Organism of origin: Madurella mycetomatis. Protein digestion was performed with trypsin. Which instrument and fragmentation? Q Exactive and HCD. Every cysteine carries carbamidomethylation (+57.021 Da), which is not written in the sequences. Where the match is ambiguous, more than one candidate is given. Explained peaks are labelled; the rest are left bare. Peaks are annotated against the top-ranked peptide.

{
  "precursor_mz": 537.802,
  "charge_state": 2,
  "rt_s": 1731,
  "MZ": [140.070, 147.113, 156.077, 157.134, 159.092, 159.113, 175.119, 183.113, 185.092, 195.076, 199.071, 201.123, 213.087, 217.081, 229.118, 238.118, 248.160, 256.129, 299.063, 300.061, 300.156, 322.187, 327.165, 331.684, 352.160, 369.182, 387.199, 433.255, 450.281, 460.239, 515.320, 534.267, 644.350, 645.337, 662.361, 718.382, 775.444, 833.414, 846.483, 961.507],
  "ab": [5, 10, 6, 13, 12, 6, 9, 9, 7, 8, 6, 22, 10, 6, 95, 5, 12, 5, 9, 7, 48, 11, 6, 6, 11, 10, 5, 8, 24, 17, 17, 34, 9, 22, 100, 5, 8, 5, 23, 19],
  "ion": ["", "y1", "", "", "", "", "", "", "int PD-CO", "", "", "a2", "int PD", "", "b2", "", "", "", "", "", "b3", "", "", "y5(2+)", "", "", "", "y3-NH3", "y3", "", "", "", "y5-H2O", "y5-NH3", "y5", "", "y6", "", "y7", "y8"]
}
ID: IDAIPDRFK, 0.99
Modified residues: none
Formula: C49H79N13O14
Explained intensity: 63%
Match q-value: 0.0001
Source protein: Glycerol 2-dehydrogenase (NADP(+)) (MMYC01_204901, A0A175W6C4)
Precursor neutral mass: 1073.589 Da
Order not fixed by the main ion series: P5-D6, R7-F8